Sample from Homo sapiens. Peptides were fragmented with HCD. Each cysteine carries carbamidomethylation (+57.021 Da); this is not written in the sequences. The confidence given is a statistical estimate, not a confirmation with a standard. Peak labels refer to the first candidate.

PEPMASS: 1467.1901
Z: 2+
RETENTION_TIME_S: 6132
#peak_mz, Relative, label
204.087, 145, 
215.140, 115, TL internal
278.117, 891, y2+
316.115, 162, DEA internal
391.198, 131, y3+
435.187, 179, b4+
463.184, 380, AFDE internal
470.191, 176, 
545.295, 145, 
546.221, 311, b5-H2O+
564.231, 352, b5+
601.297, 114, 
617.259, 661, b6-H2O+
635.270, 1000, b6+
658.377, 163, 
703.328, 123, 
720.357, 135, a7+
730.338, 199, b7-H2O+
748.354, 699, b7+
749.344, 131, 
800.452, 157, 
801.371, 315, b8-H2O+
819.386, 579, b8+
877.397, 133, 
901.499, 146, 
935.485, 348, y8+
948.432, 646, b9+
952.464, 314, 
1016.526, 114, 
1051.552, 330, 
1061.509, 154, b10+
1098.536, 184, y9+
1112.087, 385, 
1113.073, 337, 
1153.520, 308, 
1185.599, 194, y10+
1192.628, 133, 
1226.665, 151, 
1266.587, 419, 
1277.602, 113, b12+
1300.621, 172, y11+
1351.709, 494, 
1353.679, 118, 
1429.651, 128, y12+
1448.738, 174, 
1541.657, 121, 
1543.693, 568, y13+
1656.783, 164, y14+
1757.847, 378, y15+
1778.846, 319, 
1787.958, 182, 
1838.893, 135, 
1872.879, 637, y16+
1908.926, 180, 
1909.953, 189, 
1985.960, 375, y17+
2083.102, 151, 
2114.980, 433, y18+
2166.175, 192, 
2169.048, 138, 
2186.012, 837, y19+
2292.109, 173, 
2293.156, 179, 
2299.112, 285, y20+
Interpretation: TAFDEAIAELDTLNEDSYKDSTLIMQ
Confidence: secure
Modifications: none | Chemical formula: C126H197N29O49S | Calculated monoisotopic mass: 2932.3536 Da | Precursor error: +4.1 ppm | Share of listed intensity explained: 64% | Bond coverage: 17 of 25 | Protein: 14-3-3 protein theta (YWHAQ, P27348) | Protein positions: 194-219 | Protein's organism: Homo sapiens | Measured neutral mass: 2932.366 Da